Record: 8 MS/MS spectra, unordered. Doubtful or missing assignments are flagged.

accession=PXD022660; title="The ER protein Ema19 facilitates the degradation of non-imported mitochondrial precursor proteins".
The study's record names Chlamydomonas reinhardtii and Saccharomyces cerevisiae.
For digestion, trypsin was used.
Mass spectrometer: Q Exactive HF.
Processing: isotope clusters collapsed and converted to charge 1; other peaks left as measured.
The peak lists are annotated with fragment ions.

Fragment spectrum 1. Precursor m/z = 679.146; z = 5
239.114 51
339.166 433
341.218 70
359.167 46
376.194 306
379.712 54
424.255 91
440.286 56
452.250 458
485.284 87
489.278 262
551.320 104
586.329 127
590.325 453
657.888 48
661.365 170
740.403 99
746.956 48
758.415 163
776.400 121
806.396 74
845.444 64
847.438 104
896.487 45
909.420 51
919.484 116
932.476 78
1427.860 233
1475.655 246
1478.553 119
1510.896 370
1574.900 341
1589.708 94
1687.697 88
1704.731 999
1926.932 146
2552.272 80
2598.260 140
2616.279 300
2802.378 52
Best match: no peptide assigned

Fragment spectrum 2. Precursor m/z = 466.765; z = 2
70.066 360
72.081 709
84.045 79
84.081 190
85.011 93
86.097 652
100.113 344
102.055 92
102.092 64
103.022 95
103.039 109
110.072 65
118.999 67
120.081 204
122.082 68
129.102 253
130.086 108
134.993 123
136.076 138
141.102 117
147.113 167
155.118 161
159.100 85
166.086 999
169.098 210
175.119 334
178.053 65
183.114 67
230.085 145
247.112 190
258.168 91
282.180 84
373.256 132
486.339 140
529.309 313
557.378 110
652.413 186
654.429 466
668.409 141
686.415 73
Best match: no confident match

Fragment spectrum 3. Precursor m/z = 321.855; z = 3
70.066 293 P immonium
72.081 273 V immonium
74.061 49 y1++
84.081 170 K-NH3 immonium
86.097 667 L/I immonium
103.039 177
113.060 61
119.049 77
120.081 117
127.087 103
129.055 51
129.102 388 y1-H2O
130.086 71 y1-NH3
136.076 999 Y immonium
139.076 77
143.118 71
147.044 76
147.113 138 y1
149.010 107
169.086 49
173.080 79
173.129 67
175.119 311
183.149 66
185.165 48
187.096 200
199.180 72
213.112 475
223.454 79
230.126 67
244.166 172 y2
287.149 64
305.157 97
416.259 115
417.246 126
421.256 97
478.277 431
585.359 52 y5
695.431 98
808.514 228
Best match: YSKVELPK, probability 0.45

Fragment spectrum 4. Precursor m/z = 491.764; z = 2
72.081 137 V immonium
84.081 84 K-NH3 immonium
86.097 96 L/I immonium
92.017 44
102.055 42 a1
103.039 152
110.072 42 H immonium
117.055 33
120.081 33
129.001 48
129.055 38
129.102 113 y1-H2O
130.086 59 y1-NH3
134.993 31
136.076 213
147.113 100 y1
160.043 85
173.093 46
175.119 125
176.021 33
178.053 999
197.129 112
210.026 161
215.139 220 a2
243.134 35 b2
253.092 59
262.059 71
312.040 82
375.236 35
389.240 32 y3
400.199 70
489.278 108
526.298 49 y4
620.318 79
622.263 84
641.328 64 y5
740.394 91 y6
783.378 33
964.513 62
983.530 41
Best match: EIVDHLEK, probability 0.90
Theoretical neutral mass: 981.5131 Da
Matched intensity: 29%
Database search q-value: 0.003

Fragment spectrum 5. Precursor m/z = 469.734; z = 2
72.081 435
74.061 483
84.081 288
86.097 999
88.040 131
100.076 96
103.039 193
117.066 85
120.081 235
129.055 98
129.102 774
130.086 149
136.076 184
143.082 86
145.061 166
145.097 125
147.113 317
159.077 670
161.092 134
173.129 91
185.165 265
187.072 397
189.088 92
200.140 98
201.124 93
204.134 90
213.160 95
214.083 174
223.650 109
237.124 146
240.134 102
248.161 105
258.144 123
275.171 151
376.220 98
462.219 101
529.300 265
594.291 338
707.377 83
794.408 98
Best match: not identified

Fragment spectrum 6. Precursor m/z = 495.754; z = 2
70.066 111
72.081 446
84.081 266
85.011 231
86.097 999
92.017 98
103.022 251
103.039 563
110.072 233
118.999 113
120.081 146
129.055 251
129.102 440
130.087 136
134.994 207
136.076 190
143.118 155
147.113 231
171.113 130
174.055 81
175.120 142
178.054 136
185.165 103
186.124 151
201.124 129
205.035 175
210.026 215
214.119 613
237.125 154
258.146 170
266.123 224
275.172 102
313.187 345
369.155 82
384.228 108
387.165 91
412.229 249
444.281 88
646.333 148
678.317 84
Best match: unassigned

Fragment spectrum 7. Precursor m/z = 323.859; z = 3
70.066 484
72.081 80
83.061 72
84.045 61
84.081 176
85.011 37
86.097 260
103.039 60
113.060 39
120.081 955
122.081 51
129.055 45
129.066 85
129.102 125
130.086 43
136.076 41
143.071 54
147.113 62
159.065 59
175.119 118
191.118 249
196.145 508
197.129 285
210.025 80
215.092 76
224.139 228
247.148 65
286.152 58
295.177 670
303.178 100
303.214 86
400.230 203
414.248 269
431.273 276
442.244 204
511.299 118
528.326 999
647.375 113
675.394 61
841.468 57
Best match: no reliable match

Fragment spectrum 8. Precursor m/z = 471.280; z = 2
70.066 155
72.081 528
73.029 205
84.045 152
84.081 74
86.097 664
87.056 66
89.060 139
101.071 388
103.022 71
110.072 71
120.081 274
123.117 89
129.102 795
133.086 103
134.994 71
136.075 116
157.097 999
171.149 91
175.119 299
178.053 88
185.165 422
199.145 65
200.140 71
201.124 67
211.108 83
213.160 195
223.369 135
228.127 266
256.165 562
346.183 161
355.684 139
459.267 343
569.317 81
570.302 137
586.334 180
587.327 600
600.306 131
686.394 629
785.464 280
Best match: no reliable match